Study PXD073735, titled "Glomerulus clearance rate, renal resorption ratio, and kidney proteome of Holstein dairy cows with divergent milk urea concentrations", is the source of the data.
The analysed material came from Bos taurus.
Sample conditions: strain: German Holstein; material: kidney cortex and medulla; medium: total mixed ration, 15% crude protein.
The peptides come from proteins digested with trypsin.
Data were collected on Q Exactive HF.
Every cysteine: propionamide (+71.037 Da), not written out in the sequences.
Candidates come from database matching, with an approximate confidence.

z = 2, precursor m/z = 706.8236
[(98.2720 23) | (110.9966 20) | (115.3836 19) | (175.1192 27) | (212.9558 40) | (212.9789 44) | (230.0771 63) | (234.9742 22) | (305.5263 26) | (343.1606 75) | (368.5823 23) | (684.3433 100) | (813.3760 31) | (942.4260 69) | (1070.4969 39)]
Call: NDLQEEPTSSHR (99%)
Calculated mass: 1411.6328 Da
Error: -0.1 ppm
Matched intensity: 65%
Backbone bonds with an ion: 6 of 11
Protein match: Leucine-rich PPR motif-containing protein, mitochondrial (LRPPRC, A0AAA9SR44)
Order not fixed by the main ion series: N1-D2, P7-H11
Matched peaks: 175.1192 = y1; 230.0771 = b2; 343.1606 = b3; 684.3433 = y6; 813.3760 = y7; 942.4260 = y8; 1070.4969 = y9